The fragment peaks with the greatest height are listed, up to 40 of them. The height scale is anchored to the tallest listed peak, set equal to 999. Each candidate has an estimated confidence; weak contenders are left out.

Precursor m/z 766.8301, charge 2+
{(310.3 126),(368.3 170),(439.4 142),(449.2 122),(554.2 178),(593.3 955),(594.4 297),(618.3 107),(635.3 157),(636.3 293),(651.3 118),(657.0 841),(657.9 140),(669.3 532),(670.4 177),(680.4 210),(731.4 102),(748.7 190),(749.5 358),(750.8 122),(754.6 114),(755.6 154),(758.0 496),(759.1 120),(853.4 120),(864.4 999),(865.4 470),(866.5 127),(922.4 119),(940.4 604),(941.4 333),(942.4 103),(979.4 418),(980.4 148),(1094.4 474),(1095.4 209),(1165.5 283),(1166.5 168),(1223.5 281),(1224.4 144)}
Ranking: {"GYFADDPSSPGEYK": "99%"}
Molecular formula: C69H93N15O25
Error: -0.7 ppm
Cleavages seen: 8 of 13
Precursor neutral mass: 1531.646 Da
Order not fixed by the main ion series: G1-Y2, P7-S8, P10-E12, Y13-K14
Annotation: 310.3 y2; 368.3 b3; 439.4 y3 or b4; 554.2 b5; 593.3 y5; 594.4 y5 isotope; 651.3 b6-H2O; 657.0 y12++; 669.3 b6; 670.4 b6 isotope; 680.4 y6; 758.0 precursor-H2O++; 853.4 b8; 864.4 y8; 865.4 y8 isotope; 922.4 b9-H2O; 940.4 b9; 941.4 b9 isotope; 979.4 y9; 980.4 y9 isotope; 1094.4 y10; 1095.4 y10 isotope; 1165.5 y11; 1166.5 y11 isotope; 1223.5 b12; 1224.4 b12 isotope

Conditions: The sample was obtained from Magallana gigas. Sample conditions: material: gill mitochondria; extract: phosphoprotein-enriched mitochondrial proteins. Digested with trypsin. Fragment tolerance: 0.5 m/z.